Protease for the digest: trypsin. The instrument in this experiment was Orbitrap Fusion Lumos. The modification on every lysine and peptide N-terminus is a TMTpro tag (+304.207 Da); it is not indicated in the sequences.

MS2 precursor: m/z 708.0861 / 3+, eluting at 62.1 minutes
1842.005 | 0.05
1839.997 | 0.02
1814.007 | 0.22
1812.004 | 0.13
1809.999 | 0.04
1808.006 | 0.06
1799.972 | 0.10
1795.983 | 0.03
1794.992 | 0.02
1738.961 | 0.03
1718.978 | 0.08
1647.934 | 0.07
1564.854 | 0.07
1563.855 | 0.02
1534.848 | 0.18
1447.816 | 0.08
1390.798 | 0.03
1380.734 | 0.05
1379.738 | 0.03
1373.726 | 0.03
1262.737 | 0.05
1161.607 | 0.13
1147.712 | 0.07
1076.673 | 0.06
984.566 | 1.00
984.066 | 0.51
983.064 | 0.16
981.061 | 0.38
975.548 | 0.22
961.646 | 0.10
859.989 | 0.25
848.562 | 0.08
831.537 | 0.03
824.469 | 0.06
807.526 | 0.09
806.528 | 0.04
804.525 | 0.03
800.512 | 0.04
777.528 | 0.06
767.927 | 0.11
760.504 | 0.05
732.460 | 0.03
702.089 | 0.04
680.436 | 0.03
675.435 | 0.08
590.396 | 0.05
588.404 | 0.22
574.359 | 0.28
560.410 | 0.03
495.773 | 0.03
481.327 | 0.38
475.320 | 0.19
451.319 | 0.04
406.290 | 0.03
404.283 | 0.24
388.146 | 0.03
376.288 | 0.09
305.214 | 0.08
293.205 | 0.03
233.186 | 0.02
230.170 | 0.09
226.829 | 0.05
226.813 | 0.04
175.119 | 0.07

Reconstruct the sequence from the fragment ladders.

The precursor, m/z 708.0861 with charge state 3+, has neutral mass 2121.236 Da.

The y-ion series, read from the C-terminus, with a start of 19.018 (water plus a proton):
y1 175.119: +156.101 = R
y ion 777.528: +602.409 = an unresolved gap
y ion 848.562: +71.034 = A
y ion 961.646: +113.084 = L/I
y ion 1076.673: +115.027 = D
y ion 1147.712: +71.039 = A
y ion 1262.737: +115.025 = D
y ion 1390.798: +128.061 = Q
y ion 1447.816: +57.018 = G
y ion 1534.848: +87.032 = S
y ion 1647.934: +113.086 = L/I
y ion 1718.978: +71.044 = A
Mass difference, last y ion to MH+: 403.27 = V with the terminal +304.21

With a proton (1.007) as the starting point, the b ladder from the N-terminus reads:
b1 404.283: +403.276 = V with the terminal +304.21
b2 475.320: +71.037 = A
b3 588.404: +113.084 = L/I
b4 675.435: +87.031 = S
b5 732.460: +57.025 = G
b7 975.548: +243.088 = a gap consistent with D + Q, or E + N, or G + W
b9 1161.607: +186.059 = a gap consistent with A + D, or E + G

The steps fix VALSGQDADLA[602.409 Da]R, where a mass stands for residues that they leave open. I and L are not distinguished.

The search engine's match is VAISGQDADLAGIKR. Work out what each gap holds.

602.409: GIK(tmtpro), 602.408 by calculation
Peptide mass: 2121.240 Da (calculated).

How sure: 0.99
Ion assignments:
| m/z | ion |
|---|---|
| 175.119 | y1 |
| 305.214 | whole tag |
| 376.288 | a1 |
| 388.146 | int SGQD |
| 404.283 | b1 |
| 475.320 | b2 |
| 481.327 | y6++ |
| 560.410 | a3 |
| 574.359 | y8++ |
| 588.404 | b3 |
| 590.396 | y2-NH3 |
| 675.435 | b4 |
| 702.089 | p-H2O+++ |
| 732.460 | b5 |
| 760.504 | y4-NH3 |
| 767.927 | y12++ |
| 777.528 | y4 |
| 824.469 | y13++ |
| 831.537 | y5-NH3 |
| 848.562 | y5 |
| 859.989 | y14++ |
| 961.646 | y6 |
| 975.548 | b7 |
| 1076.673 | y7 |
| 1147.712 | y8 |
| 1161.607 | b9 |
| 1262.737 | y9 |
| 1390.798 | y10 |
| 1447.816 | y11 |
| 1534.848 | y12 |
| 1647.934 | y13 |
| 1718.978 | y14 |